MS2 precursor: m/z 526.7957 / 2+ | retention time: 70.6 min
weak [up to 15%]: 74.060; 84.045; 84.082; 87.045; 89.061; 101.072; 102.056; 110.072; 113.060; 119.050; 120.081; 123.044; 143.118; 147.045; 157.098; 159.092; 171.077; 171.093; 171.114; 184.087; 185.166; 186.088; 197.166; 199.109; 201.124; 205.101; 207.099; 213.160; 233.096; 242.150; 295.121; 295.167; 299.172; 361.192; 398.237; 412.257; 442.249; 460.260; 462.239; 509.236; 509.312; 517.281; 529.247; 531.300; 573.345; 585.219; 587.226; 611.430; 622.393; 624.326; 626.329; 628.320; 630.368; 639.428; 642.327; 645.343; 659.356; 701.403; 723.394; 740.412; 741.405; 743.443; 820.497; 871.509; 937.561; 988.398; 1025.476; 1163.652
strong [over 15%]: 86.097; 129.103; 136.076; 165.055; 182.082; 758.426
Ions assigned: [(182.082, "y1"), (295.167, "y2"), (820.497, "y7"), (233.096, "b2"), (361.192, "b3"), (460.260, "b4"), (573.345, "b5"), (701.403, "b6"), (758.426, "b7"), (871.509, "b8"), (462.239, "y4-H2O"), (442.249, "b4-H2O"), (740.412, "b7-H2O"), (741.405, "b7-NH3"), (74.060, "a1"), (205.101, "a2"), (143.118, "int. GL-CO"), (171.114, "int. GL"), (185.166, "int. VI-CO"), (186.088, "int. QG"), (213.160, "int. VI"), (242.150, "int. IQ"), (299.172, "int. IQG"), (412.257, "int. IQGL"), (84.045, "Q-NH3 immonium"), (84.082, "K-NH3 immonium"), (86.097, "L/I immonium"), (101.072, "Q immonium"), (136.076, "Y immonium")]
First choice: TMKVIQGLY - 0.99
Mods: none
Error: +3.1 ppm
Backbone bonds with an ion: 7 of 8
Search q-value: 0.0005
Protein: Ribonucleoside-diphosphate reductase large subunit (RRM1, P23921)
Residues: 40-48
Neutral mass: 1051.577 Da
Order not fixed by the main ion series: T1-M2

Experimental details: Organism(s): Homo sapiens. Recorded for this sample: extract: MHC class I immunoprecipitated peptides. Digestion enzyme: none used. MS/MS acquired on orbitrap.